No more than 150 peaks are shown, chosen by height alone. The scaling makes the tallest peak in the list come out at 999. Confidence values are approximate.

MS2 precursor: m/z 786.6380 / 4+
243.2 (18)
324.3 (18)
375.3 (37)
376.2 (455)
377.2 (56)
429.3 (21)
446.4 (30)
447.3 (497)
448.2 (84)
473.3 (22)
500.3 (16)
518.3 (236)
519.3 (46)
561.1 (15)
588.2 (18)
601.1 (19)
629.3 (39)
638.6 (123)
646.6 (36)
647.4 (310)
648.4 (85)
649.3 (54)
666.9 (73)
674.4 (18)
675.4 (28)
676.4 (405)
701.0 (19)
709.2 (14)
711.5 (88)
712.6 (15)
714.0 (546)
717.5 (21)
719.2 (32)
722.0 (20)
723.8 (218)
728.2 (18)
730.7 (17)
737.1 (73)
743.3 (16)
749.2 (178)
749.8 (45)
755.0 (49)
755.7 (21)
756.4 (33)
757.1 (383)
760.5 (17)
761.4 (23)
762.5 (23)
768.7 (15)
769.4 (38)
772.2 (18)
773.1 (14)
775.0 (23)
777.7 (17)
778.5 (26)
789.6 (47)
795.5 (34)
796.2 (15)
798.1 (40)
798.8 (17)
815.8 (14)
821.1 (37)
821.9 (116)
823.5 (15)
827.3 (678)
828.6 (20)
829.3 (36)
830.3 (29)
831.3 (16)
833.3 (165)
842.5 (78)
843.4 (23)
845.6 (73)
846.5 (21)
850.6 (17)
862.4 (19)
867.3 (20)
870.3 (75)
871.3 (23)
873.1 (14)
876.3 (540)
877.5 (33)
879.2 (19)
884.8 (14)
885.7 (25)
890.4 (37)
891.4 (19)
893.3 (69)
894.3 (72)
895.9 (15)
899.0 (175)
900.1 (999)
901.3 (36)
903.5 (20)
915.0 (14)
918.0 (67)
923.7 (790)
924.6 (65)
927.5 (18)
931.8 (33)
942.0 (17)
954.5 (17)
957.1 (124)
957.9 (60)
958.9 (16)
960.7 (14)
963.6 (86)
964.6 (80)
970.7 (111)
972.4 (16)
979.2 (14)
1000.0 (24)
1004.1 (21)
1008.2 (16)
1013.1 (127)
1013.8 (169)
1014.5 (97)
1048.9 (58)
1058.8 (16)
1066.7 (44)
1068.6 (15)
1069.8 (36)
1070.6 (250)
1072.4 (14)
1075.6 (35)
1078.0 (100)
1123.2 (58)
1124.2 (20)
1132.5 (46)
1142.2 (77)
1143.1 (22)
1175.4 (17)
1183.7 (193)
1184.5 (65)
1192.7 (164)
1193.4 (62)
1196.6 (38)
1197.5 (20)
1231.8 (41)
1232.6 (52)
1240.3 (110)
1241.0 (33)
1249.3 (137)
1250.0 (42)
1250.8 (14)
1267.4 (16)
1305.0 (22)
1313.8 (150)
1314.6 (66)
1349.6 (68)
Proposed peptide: SFPSYYTSHVQEEQIEVEETIEAAK[TMT6plex]
Conf.: secure, 99%
Modified residues: a TMT 6/10/11-plex tag on K25 | Elemental formula: C137[13C]4H212N31[15N]O49 | Theoretical neutral mass: 3142.5185 Da | Precursor mass error: +1.4 ppm | Bonds covered: 14 of 24 | Observed mass: 3142.523 Da | Order taken from the database: S1-F2, P3-Q11, E19-T20
Annotation: y1 (376.2); y1+i (377.2); y2-18 (429.3); y2 (447.3); y2+i (448.2); y3 (518.3); y3+i (519.3); y4-18 (629.3); y4 (647.4); y4+i (648.4); b12^2 (714.0); b13^2 (778.5); b14^2 (842.5); b15^2 (899.0); y14^2 (923.7); b16^2 (963.6); y23^3 (970.7); b17^2 (1013.1); b18^2 (1078.0); b20-18^2 (1183.7); b20^2 (1192.7); b21-18^2 (1240.3); b21^2 (1249.3); b22^2 (1313.8)

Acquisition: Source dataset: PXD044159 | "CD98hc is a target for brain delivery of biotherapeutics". Species of origin: Homo sapiens. Enzyme: trypsin. Instrument used: Orbitrap Fusion. Fragmentation used: CID. Low-resolution MS/MS; allow 0.5 m/z on fragment masses.